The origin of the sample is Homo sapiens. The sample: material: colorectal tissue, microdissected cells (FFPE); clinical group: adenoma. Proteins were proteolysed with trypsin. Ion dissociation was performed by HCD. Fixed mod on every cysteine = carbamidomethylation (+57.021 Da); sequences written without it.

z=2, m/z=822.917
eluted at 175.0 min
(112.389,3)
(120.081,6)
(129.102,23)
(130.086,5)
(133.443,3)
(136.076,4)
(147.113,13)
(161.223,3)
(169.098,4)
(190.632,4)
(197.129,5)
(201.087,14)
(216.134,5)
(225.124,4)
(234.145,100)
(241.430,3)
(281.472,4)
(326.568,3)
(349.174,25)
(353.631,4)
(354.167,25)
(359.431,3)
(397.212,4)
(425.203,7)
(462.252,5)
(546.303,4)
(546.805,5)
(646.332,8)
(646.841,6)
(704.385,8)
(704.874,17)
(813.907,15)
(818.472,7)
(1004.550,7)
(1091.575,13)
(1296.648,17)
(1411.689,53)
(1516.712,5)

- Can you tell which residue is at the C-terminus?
  Lysine, i.e. K.

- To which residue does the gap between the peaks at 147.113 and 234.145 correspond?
  The residue matching the gap of 87.032 is serine (S), residue mass 87.032.

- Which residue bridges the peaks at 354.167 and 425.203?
  The spacing of 71.036 matches alanine (A), whose residue mass is 71.037.

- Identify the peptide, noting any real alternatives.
  1. [-17.0265]-QLEAESWSRIIDSK (very high, 99%)

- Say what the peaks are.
  147.113,y1
234.145,y2
349.174,y3
462.252,y4
818.472,y7
1004.550,y8
1091.575,y9
546.303,y9++
646.332,y11++
225.124,b2
354.167,b3
425.203,b4
1296.648,b11
1411.689,b12
129.102,y1-H2O
130.086,y1-NH3
216.134,y2-H2O
197.129,a2
397.212,a4
813.907,p-H2O++
201.087,int. EA
546.805,y9++ iso1

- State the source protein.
  A-kinase anchor protein 13 (AKAP13, Q12802), residues 1970 to 1983.